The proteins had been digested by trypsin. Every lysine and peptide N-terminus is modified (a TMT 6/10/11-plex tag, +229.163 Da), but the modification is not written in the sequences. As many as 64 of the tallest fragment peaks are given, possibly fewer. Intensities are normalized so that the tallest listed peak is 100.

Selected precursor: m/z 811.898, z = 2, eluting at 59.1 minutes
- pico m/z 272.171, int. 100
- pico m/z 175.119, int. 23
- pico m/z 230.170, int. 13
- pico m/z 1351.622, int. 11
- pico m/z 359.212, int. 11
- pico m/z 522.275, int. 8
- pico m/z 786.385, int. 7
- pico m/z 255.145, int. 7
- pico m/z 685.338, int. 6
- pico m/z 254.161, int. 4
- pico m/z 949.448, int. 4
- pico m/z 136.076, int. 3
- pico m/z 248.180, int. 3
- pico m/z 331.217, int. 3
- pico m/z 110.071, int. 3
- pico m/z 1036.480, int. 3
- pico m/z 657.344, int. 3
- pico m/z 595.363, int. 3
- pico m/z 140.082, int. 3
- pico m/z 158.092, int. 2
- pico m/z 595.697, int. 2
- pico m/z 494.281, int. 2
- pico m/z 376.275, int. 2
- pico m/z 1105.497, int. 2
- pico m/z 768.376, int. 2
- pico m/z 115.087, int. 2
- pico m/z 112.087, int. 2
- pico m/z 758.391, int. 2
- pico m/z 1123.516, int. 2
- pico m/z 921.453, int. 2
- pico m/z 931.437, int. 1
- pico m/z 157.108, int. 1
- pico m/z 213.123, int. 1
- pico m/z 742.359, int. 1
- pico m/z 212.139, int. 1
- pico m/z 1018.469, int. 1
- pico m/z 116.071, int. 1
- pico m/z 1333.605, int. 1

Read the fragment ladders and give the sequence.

The neutral mass calculated from the precursor m/z 811.898 and charge 2+ is 1621.781 Da.

b series, read from the N-terminus, starting from a proton (1.007):
b1 359.212: +358.205 = E with the terminal +229.16
b2 522.275: +163.063 = Y
b3 685.338: +163.063 = Y
b4 786.385: +101.047 = T
b5 949.448: +163.063 = Y
b6 1036.480: +87.032 = S
b7 1123.516: +87.036 = S
b9 1351.622: +228.106 = tentatively D + L/I, or E + V, or M + P, order unknown
Difference between MH+ less water and the last b ion: 253.16 = tentatively P + R, order unknown

These steps get as far as EYYTYSS[228.106][253.16], leaving the gaps open.

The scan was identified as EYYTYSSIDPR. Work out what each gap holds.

228.106: ID, 228.111 by calculation
253.16: PR, 253.154 by calculation
The whole peptide comes to 1621.783 Da, against 1621.781 measured.

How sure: 0.99
Annotated peaks: y2 272.17, y1 175.12, tag ion 230.17, b9 1351.62, b1 359.21, b2 522.28, b4 786.39, y2-17 255.15, b3 685.34, y2-18 254.16, b5 949.45, Y immonium 136.08, a1 331.22, b6 1036.48, a3 657.34, y1-17 158.09, a2 494.28, b7-18 1105.50, b4-18 768.38, R-17 immonium 112.09, a4 758.39, b7 1123.52, a5 921.45, b5-18 931.44, y1-18 157.11, b6-18 1018.47, b9-18 1333.61